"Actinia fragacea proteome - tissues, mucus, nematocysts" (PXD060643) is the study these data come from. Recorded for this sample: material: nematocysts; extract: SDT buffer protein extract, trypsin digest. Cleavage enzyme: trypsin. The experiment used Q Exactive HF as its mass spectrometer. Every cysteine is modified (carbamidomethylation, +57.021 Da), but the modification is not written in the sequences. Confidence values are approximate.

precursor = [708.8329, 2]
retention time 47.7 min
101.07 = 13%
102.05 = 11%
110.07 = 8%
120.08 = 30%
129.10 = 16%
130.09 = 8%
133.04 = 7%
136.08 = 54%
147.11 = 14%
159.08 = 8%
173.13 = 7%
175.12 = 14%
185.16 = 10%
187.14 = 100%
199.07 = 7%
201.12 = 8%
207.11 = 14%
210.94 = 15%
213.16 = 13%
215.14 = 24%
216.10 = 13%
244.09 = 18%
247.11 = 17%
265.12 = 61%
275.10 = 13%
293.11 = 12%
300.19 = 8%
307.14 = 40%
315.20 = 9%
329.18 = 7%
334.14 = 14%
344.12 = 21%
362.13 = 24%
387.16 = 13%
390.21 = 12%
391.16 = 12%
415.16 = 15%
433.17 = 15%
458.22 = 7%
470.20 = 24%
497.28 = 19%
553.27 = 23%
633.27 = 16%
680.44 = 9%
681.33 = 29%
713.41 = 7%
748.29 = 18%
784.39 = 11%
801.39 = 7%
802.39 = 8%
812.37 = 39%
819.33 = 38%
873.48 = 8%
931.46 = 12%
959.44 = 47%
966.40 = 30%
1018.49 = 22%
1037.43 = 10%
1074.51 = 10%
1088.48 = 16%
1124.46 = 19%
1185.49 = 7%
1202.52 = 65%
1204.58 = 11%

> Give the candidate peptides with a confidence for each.
TINEFMQYSGAR, very strong, 99%

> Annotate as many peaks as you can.
| m/z | ion |
|---|---|
| 175.12 | y1 |
| 390.21 | y4 |
| 553.27 | y5 |
| 681.33 | y6 |
| 812.37 | y7 |
| 959.44 | y8 |
| 1088.48 | y9 |
| 1202.52 | y10 |
| 215.14 | b2 |
| 329.18 | b3 |
| 458.22 | b4 |
| 1185.49 | y10-NH3 |
| 187.14 | a2 |
| 216.10 | internal SGA |
| 391.16 | internal NEF |
| 101.07 | imm. Q |
| 102.05 | imm. E |
| 120.08 | imm. F |
| 136.08 | imm. Y |

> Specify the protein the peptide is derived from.
RNA-binding protein Nova-1-like isoform X1 (LOC116301726, A0A6P8IIV0, Actinia tenebrosa), residues 330 to 341.